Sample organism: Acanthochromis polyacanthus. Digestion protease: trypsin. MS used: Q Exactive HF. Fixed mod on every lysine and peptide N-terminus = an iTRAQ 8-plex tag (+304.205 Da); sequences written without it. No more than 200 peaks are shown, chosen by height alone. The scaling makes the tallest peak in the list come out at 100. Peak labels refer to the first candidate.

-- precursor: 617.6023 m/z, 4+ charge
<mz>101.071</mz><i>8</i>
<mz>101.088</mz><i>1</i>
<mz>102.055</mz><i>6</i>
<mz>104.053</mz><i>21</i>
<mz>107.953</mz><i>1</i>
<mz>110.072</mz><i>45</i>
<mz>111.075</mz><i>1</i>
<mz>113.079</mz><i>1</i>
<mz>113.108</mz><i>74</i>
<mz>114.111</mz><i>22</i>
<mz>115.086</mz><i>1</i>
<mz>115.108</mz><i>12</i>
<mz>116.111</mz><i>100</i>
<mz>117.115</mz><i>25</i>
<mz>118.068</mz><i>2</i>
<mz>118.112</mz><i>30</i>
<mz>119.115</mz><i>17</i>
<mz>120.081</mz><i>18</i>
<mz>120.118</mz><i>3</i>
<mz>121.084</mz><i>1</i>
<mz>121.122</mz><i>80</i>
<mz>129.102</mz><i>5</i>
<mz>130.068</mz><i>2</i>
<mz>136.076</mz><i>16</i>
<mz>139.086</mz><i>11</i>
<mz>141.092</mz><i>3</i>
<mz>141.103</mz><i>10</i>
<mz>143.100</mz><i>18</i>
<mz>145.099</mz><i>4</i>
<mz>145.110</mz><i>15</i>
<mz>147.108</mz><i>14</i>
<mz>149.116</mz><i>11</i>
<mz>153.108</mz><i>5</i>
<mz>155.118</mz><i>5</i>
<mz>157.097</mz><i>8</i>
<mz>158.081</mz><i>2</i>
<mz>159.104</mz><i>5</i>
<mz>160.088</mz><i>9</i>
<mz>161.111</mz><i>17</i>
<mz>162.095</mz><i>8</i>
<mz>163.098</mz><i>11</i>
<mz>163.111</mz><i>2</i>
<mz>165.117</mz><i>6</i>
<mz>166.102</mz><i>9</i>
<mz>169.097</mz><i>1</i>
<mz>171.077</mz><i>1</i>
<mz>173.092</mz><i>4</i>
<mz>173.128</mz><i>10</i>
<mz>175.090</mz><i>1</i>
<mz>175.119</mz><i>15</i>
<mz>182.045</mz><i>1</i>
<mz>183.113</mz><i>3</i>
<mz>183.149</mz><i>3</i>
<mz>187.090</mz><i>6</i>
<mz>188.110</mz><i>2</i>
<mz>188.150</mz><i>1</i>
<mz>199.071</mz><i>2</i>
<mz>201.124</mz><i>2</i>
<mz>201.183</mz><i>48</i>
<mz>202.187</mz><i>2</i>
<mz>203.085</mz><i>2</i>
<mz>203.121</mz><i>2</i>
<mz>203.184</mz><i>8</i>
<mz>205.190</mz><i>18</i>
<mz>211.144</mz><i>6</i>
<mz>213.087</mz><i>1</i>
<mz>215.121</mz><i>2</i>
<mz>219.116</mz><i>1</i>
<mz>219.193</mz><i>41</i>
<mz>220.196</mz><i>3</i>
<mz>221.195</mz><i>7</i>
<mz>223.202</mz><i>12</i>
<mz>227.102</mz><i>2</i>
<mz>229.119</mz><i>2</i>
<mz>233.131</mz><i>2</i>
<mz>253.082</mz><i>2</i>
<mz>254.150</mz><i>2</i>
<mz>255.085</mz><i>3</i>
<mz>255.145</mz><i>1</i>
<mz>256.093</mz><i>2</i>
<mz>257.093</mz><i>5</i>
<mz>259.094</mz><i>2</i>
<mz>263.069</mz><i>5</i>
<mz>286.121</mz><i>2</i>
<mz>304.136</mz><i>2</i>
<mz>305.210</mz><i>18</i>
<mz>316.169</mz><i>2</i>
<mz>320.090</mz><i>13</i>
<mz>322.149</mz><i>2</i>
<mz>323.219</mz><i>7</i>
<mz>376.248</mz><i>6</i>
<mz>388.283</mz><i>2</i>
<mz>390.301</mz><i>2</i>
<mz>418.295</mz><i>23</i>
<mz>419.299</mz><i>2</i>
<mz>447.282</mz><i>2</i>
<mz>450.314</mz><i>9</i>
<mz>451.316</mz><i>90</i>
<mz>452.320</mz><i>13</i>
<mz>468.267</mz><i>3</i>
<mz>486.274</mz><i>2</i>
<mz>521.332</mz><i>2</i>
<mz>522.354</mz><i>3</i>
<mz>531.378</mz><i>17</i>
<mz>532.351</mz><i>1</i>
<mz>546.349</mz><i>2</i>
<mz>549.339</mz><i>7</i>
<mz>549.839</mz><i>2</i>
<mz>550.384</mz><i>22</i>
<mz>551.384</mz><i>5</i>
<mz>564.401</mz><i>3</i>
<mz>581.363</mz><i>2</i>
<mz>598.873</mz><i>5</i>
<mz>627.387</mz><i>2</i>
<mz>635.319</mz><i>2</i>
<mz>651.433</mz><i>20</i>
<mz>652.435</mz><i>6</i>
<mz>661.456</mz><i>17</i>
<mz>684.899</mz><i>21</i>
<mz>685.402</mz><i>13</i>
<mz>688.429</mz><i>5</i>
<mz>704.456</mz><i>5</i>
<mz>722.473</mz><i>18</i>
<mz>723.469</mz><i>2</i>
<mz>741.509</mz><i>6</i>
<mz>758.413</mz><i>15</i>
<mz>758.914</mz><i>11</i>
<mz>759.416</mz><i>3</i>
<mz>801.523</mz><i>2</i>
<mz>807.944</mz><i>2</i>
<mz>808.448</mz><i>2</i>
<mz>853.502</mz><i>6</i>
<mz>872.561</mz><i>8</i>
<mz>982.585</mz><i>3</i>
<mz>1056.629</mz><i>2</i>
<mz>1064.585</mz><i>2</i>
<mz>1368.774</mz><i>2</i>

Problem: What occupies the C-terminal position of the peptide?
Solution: Lysine, K.

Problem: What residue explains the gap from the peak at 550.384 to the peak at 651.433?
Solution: Gap of 101.049 observed, consistent with residue mass 101.048 for threonine (T).

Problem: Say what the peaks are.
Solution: 451.316 -> y1, 550.384 -> y2, 651.433 -> y3, 722.473 -> y4, 853.502 -> y5, 418.295 -> b1, 688.429 -> b3, 801.523 -> b4, 549.339 -> b8^2, 598.873 -> b9^2, 627.387 -> b10^2, 1368.774 -> b11, 684.899 -> b11^2, 758.413 -> b12^2, 807.944 -> b13^2, 704.456 -> y4-18, 390.301 -> a1, 320.090 -> internal GDM[+15.9949], 104.053 -> Imm-M, 305.210 -> tag ion, 113.108 -> reporter, 114.111 -> reporter, 115.108 -> reporter, 116.111 -> reporter, 117.115 -> reporter, 118.112 -> reporter, 119.115 -> reporter, 120.118 -> reporter, 121.122 -> reporter, 419.299 -> b1 13C, 452.320 -> y1 13C, 549.839 -> b8^2 13C, 551.384 -> y2 13C, 652.435 -> y3 13C, 685.402 -> b11^2 13C, 758.914 -> b12^2 13C, 759.416 -> b12^2 13C2, 808.448 -> b13^2 13C

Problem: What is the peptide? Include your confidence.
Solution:
1. LNRLPAAGVGDM[+15.9949]VMATVK	99%

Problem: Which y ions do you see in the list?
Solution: y1, y2, y3, y4 and y5.

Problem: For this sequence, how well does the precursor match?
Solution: -4.5 ppm, based on a calculated m/z of 617.6051.

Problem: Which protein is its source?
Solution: Large ribosomal subunit protein uL14 (A0A3Q1FSZ7), residues 52 to 69 (not unique: other genes encoding it, 1).